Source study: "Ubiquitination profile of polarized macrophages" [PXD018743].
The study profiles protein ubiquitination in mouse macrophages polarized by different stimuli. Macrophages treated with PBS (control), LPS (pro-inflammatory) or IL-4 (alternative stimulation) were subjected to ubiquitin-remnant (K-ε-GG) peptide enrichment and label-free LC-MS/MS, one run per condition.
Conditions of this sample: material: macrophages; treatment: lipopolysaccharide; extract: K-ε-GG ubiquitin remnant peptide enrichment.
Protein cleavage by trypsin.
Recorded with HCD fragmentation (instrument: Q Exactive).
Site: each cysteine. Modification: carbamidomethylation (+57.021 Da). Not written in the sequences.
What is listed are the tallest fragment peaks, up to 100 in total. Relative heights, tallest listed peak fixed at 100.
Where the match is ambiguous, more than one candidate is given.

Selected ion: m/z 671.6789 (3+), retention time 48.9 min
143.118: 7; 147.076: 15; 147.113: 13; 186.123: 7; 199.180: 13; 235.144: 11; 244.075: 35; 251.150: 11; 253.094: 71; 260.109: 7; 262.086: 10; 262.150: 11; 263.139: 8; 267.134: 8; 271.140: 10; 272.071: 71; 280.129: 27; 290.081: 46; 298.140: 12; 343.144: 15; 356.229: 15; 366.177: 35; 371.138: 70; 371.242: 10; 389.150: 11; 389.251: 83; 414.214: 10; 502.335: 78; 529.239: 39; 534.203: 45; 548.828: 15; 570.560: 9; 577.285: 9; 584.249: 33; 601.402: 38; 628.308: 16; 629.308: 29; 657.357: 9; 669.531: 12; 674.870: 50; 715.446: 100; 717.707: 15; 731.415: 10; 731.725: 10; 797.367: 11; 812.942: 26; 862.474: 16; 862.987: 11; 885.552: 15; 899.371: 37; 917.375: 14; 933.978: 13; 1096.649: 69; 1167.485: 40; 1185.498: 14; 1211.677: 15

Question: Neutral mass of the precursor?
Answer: 2012.015 Da, i.e. (m/z − 1.00728) × 3.

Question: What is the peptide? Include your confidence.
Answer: ECVYIHDPNGLNVLK[GG]K (confidence 99%)

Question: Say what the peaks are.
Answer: 147.11 [y1], 389.25 [y2], 502.34 [y3], 601.40 [y4], 715.45 [y5], 885.55 [y7], 1096.65 [y9], 548.83 [y9++], 1211.68 [y10], 674.87 [y11++], 731.42 [y12++], 812.94 [y13++], 862.47 [y14++], 290.08 [b2], 389.15 [b3], 917.38 [b7], 1185.50 [b10], 371.24 [y2-H2O], 272.07 [b2-H2O], 371.14 [b3-H2O], 534.20 [b4-H2O], 899.37 [b7-H2O], 1167.49 [b10-H2O], 584.25 [b10-H2O++], 262.09 [a2], 235.14 [internal-VY-CO], 251.15 [internal-IH], 253.09 [internal-HD], 263.14 [internal-VY], 356.23 [internal-LK[GG]], 366.18 [internal-IHD], 414.21 [internal-YIH], 529.24 [internal-YIHD]

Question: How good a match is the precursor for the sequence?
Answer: The m/z should be 671.6789 in theory, so the error is 0.0 ppm.